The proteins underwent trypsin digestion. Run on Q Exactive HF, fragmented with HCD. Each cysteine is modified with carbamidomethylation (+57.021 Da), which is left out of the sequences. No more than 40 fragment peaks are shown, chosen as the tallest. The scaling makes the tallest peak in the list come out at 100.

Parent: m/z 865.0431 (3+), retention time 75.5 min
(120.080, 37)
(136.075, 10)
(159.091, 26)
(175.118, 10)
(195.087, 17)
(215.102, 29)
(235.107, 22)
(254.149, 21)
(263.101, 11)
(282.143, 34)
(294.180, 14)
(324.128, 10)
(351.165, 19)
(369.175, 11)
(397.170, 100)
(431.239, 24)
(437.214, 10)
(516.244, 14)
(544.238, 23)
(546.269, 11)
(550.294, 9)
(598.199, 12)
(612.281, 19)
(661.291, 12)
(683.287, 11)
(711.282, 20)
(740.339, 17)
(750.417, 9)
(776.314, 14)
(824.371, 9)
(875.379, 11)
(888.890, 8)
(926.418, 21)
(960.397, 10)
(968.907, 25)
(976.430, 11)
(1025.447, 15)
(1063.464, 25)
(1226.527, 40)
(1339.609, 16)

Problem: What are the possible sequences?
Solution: (-17.03)-QAVDFLCNEGHIYSTVDDDHFK
Confidence in the match: 99%

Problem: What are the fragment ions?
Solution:
| m/z | ion |
|---|---|
| 294.180 | y2 |
| 431.239 | y3 |
| 546.269 | y4 |
| 661.291 | y5 |
| 776.314 | y6 |
| 875.379 | y7 |
| 976.430 | y8 |
| 1063.464 | y9 |
| 1226.527 | y10 |
| 1339.609 | y11 |
| 888.890 | y15^2+ |
| 968.907 | y16^2+ |
| 1025.447 | y17^2+ |
| 282.143 | b3 |
| 397.170 | b4 |
| 544.238 | b5 |
| 960.397 | y16-NH3^2+ |
| 254.149 | a3 |
| 369.175 | a4 |
| 516.244 | a5 |
| 195.087 | internal GH |
| 215.102 | internal VD |
| 235.107 | internal DF-CO |
| 263.101 | internal DF |
| 324.128 | internal EGH |
| 437.214 | internal EGHI |
| 120.080 | imm F |
| 136.075 | imm Y |

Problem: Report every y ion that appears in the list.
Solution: y2, y3, y4, y5, y6, y7, y8, y9, y10, y11, y15, y16 and y17.

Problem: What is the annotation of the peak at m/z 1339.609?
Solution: For m/z 1339.609, the assignment is y11: the last 11 residues (IYSTVDDDHFK), charge 1+.

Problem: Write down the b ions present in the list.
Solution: b3, b4 and b5.

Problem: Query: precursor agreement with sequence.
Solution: That is an error of -5.9 ppm, since the calculated m/z is 865.0482.